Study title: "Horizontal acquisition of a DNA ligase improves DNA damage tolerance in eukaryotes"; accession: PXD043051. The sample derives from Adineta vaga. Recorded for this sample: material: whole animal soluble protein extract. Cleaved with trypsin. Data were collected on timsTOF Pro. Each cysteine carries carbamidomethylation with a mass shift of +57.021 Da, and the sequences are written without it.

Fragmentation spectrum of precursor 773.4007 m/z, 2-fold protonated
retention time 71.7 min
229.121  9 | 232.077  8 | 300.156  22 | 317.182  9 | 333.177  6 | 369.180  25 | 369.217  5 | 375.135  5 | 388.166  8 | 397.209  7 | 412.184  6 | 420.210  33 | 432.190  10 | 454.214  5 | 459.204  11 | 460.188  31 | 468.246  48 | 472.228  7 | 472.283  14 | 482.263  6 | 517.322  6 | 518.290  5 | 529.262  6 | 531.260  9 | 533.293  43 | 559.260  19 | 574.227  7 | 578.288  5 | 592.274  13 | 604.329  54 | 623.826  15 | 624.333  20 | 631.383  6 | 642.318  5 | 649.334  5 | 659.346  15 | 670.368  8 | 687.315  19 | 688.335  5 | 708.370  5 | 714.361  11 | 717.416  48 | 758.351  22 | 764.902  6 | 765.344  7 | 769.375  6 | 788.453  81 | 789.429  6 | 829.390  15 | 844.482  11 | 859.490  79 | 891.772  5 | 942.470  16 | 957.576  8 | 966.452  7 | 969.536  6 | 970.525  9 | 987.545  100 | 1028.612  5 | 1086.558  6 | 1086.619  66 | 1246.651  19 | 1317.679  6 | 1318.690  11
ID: DLACVQAALALSGEK
Confidence in the match: confident
Modified residues: only the fixed ones
Precursor error: +0.0 ppm
Explained intensity: 72%
Cleavages seen: 11 of 14
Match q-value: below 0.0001
Precursor neutral mass: 1544.787 Da
Fragment assignments: b2 (229.12), internal AC (232.08), b3 (300.16), y3 (333.18), internal CVQ (388.17), y4 (420.21), a4 (432.19), internal ACVQ (459.20), b4 (460.19), a5 (531.26), y5 (533.29), b5 (559.26), y6 (604.33), y12++ (623.83), y12++ isotope (624.33), y13++ (659.35), b6 (687.32), y7 (717.42), b7 (758.35), y8 (788.45), b8 (829.39), y9 (859.49), b9 (942.47), y10-H2O (969.54), y10-NH3 (970.53), y10 (987.55), y11 (1086.62), y12 (1246.65), y13 (1317.68)